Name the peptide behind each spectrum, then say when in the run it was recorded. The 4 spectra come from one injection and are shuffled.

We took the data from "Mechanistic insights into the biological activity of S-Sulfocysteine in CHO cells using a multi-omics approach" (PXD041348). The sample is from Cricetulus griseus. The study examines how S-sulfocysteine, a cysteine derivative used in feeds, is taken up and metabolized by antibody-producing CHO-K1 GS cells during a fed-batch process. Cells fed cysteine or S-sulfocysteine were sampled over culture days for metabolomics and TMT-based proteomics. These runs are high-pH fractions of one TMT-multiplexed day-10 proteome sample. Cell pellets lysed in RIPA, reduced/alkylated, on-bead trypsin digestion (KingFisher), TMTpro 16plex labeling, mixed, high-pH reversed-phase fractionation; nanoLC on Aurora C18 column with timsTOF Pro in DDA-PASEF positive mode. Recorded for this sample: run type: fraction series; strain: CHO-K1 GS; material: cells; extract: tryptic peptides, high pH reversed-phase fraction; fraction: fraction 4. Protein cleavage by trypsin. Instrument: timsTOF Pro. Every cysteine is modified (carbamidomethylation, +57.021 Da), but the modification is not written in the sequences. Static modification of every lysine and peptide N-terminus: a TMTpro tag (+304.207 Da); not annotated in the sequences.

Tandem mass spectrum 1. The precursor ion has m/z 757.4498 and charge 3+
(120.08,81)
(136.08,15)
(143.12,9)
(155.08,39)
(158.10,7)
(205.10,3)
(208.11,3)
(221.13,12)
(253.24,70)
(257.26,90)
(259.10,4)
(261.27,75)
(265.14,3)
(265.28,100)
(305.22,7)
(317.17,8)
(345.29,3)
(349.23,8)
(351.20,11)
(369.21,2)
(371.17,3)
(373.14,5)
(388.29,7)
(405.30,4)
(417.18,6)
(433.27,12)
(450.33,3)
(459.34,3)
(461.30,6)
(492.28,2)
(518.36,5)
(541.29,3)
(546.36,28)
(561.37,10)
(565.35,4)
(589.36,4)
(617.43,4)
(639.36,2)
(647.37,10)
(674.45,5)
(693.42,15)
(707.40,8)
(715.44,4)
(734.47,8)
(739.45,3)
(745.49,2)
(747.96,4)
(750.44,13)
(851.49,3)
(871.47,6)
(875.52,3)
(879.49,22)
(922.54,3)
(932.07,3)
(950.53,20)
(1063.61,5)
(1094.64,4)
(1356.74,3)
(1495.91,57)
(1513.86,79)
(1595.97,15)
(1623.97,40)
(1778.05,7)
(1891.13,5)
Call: QIFGEAIKQPGITFI - confident, 99%
Explained peaks:
(120.08,81) <Imm-F>
(136.08,15) <?>
(143.12,9) <?>
(155.08,39) <?>
(158.10,7) <?>
(205.10,3) <?>
(208.11,3) <?>
(221.13,12) <?>
(253.24,70) <?>
(257.26,90) <?>
(259.10,4) <?>
(261.27,75) <?>
(265.14,3) <?>
(265.28,100) <?>
(305.22,7) <tag ion>
(317.17,8) <?>
(345.29,3) <?>
(349.23,8) <?>
(351.20,11) <?>
(369.21,2) <int(PGIT)>
(371.17,3) <?>
(373.14,5) <?>
(388.29,7) <?>
(405.30,4) <?>
(417.18,6) <?>
(433.27,12) <b1>
(450.33,3) <?>
(459.34,3) <?>
(461.30,6) <?>
(492.28,2) <?>
(518.36,5) <a2>
(541.29,3) <?>
(546.36,28) <b2>
(561.37,10) <?>
(565.35,4) <?>
(589.36,4) <?>
(617.43,4) <int(AIK)>
(639.36,2) <?>
(647.37,10) <y6>
(674.45,5) <int(IKQ)>
(693.42,15) <b3>
(707.40,8) <?>
(715.44,4) <int(KQPG)>
(734.47,8) <?>
(739.45,3) <b8-H2O++>
(745.49,2) <int(AIKQ)>
(747.96,4) <?>
(750.44,13) <b4>
(851.49,3) <a5>
(871.47,6) <?>
(875.52,3) <?>
(879.49,22) <b5>
(922.54,3) <?>
(932.07,3) <?>
(950.53,20) <b6>
(1063.61,5) <b7>
(1094.64,4) <?>
(1356.74,3) <?>
(1495.91,57) <b8>
(1513.86,79) <?>
(1595.97,15) <a9>
(1623.97,40) <b9>
(1778.05,7) <b11>
(1891.13,5) <b12>
RT: 159.0 min

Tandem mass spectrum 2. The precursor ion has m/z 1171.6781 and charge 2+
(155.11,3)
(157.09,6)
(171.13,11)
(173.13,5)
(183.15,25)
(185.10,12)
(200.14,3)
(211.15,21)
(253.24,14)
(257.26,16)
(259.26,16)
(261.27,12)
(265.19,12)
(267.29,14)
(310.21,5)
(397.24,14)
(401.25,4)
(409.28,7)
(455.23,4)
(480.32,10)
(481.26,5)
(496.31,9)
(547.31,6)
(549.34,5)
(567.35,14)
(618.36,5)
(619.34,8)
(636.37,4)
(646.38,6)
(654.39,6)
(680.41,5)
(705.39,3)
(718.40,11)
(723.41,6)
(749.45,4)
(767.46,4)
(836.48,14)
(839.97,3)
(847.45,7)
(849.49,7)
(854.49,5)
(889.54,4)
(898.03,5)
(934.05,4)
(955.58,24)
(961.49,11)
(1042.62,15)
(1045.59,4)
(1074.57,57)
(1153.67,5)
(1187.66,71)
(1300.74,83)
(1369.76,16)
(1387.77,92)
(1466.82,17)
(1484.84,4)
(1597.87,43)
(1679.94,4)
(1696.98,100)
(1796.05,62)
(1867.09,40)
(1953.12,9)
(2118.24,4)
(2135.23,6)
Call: DQAVENILLSPLVVASSLGL - confident, 99%
Explained peaks:
(155.11,3) <?>
(157.09,6) <?>
(171.13,11) <?>
(173.13,5) <?>
(183.15,25) <int(PL-CO)>
(185.10,12) <?>
(200.14,3) <?>
(211.15,21) <int(PL)>
(253.24,14) <?>
(257.26,16) <?>
(259.26,16) <?>
(261.27,12) <?>
(265.19,12) <?>
(267.29,14) <?>
(310.21,5) <int(PLV)>
(397.24,14) <int(SPLV)>
(401.25,4) <?>
(409.28,7) <int(PLVV)>
(455.23,4) <?>
(480.32,10) <int(PLVVA)>
(481.26,5) <?>
(496.31,9) <?>
(547.31,6) <y6>
(549.34,5) <?>
(567.35,14) <int(PLVVAS)>
(618.36,5) <?>
(619.34,8) <b3>
(636.37,4) <?>
(646.38,6) <y7>
(654.39,6) <?>
(680.41,5) <?>
(705.39,3) <?>
(718.40,11) <b4>
(723.41,6) <?>
(749.45,4) <?>
(767.46,4) <?>
(836.48,14) <?>
(839.97,3) <?>
(847.45,7) <b5>
(849.49,7) <?>
(854.49,5) <?>
(889.54,4) <?>
(898.03,5) <?>
(934.05,4) <?>
(955.58,24) <y10>
(961.49,11) <b6>
(1042.62,15) <y11>
(1045.59,4) <?>
(1074.57,57) <b7>
(1153.67,5) <?>
(1187.66,71) <b8>
(1300.74,83) <b9>
(1369.76,16) <b10-H2O>
(1387.77,92) <b10>
(1466.82,17) <b11-H2O>
(1484.84,4) <b11>
(1597.87,43) <?>
(1679.94,4) <b13-NH3>
(1696.98,100) <b13>
(1796.05,62) <b14>
(1867.09,40) <b15>
(1953.12,9) <?>
(2118.24,4) <?>
(2135.23,6) <?>
RT: 177.9 min

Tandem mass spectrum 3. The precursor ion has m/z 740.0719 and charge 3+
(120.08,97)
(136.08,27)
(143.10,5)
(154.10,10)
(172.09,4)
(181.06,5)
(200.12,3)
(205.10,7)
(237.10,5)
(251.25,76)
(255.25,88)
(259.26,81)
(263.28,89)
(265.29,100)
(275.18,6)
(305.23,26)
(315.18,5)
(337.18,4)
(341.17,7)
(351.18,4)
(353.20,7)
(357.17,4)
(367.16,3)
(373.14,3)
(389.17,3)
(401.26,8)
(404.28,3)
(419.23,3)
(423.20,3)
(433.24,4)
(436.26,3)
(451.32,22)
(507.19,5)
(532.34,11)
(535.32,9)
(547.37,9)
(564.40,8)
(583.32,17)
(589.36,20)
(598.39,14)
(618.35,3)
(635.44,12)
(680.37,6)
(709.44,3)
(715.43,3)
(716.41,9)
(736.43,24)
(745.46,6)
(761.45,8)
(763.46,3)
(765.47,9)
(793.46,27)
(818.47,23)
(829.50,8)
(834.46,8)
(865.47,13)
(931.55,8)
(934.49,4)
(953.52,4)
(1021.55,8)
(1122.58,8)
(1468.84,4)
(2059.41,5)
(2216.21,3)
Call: VQGFESSTFLGYFK - confident, 99%
Explained peaks:
(120.08,97) <Imm-F>
(136.08,27) <Imm-Y>
(143.10,5) <?>
(154.10,10) <?>
(172.09,4) <?>
(181.06,5) <?>
(200.12,3) <?>
(205.10,7) <?>
(237.10,5) <?>
(251.25,76) <?>
(255.25,88) <?>
(259.26,81) <?>
(263.28,89) <?>
(265.29,100) <?>
(275.18,6) <?>
(305.23,26) <?>
(315.18,5) <?>
(337.18,4) <?>
(341.17,7) <?>
(351.18,4) <?>
(353.20,7) <?>
(357.17,4) <?>
(367.16,3) <?>
(373.14,3) <?>
(389.17,3) <?>
(401.26,8) <?>
(404.28,3) <b1>
(419.23,3) <int(TFLG)>
(423.20,3) <?>
(433.24,4) <?>
(436.26,3) <?>
(451.32,22) <y1>
(507.19,5) <?>
(532.34,11) <b2>
(535.32,9) <?>
(547.37,9) <?>
(564.40,8) <?>
(583.32,17) <?>
(589.36,20) <b3>
(598.39,14) <y2>
(618.35,3) <?>
(635.44,12) <?>
(680.37,6) <?>
(709.44,3) <?>
(715.43,3) <?>
(716.41,9) <?>
(736.43,24) <b4>
(745.46,6) <?>
(761.45,8) <y3>
(763.46,3) <?>
(765.47,9) <?>
(793.46,27) <?>
(818.47,23) <y4>
(829.50,8) <?>
(834.46,8) <?>
(865.47,13) <b5>
(931.55,8) <y5>
(934.49,4) <b6-H2O>
(953.52,4) <?>
(1021.55,8) <?>
(1122.58,8) <b8-H2O>
(1468.84,4) <?>
(2059.41,5) <?>
(2216.21,3) <?>
RT: 155.3 min

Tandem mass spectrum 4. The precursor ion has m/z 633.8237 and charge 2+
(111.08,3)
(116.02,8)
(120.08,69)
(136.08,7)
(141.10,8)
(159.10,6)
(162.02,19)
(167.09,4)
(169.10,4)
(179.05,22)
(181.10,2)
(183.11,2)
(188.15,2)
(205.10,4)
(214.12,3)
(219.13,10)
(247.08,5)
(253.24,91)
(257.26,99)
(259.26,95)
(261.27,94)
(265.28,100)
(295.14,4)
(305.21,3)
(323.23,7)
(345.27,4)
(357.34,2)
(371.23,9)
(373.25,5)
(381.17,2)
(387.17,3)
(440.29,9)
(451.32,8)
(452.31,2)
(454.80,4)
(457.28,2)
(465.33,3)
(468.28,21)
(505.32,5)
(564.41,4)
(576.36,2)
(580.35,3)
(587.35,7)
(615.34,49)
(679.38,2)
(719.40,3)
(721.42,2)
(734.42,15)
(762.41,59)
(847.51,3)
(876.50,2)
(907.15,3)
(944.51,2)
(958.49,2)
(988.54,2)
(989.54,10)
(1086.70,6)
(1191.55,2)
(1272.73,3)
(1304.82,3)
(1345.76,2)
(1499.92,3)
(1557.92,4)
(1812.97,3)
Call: YFFINVC - fairly confident, 90%
Explained peaks:
(111.08,3) <?>
(116.02,8) <?>
(120.08,69) <Imm-F>
(136.08,7) <Imm-Y>
(141.10,8) <?>
(159.10,6) <?>
(162.02,19) <?>
(167.09,4) <?>
(169.10,4) <?>
(179.05,22) <y1>
(181.10,2) <?>
(183.11,2) <?>
(188.15,2) <?>
(205.10,4) <?>
(214.12,3) <?>
(219.13,10) <?>
(247.08,5) <?>
(253.24,91) <?>
(257.26,99) <?>
(259.26,95) <?>
(261.27,94) <?>
(265.28,100) <?>
(295.14,4) <?>
(305.21,3) <tag ion>
(323.23,7) <?>
(345.27,4) <?>
(357.34,2) <?>
(371.23,9) <?>
(373.25,5) <?>
(381.17,2) <?>
(387.17,3) <?>
(440.29,9) <?>
(451.32,8) <?>
(452.31,2) <?>
(454.80,4) <?>
(457.28,2) <?>
(465.33,3) <?>
(468.28,21) <b1>
(505.32,5) <?>
(564.41,4) <?>
(576.36,2) <?>
(580.35,3) <?>
(587.35,7) <a2>
(615.34,49) <b2>
(679.38,2) <?>
(719.40,3) <?>
(721.42,2) <?>
(734.42,15) <a3>
(762.41,59) <b3>
(847.51,3) <?>
(876.50,2) <?>
(907.15,3) <?>
(944.51,2) <?>
(958.49,2) <?>
(988.54,2) <?>
(989.54,10) <b5>
(1086.70,6) <?>
(1191.55,2) <?>
(1272.73,3) <?>
(1304.82,3) <?>
(1345.76,2) <?>
(1499.92,3) <?>
(1557.92,4) <?>
(1812.97,3) <?>
RT: 156.6 min